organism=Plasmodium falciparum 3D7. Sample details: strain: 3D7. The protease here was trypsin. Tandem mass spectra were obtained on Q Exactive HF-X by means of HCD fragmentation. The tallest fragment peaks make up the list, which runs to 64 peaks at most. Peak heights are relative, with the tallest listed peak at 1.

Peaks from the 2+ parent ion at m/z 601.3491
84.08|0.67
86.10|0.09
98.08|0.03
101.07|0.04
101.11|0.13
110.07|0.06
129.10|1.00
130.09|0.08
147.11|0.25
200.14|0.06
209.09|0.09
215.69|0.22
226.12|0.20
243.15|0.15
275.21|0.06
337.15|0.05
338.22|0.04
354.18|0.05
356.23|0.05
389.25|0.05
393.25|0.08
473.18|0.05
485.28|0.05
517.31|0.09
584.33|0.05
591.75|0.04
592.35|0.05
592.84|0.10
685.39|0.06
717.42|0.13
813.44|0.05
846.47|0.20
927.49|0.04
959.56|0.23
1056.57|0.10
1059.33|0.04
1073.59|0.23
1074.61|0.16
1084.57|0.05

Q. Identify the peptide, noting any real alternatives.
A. KNIESIQNKK
Conf.: 99%

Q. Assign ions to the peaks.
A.
y1: 147.11
y2: 275.21
y3: 389.25
y4: 517.31
y6: 717.42
y7: 846.47
y8: 959.56
y9: 1073.59
b2: 243.15
b3: 356.23
b4: 485.28
b6: 685.39
b7: 813.44
b8: 927.49
y1-H2O: 129.10
y1-NH3: 130.09
y9-NH3: 1056.57
b2-NH3: 226.12
b3-H2O: 338.22
a1: 101.11
parent-H2O²⁺: 592.35
parent-NH3²⁺: 592.84
immonium K-NH3: 84.08
immonium L/I: 86.10
immonium Q: 101.07

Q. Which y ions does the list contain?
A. y1, y2, y3, y4, y6, y7, y8 and y9.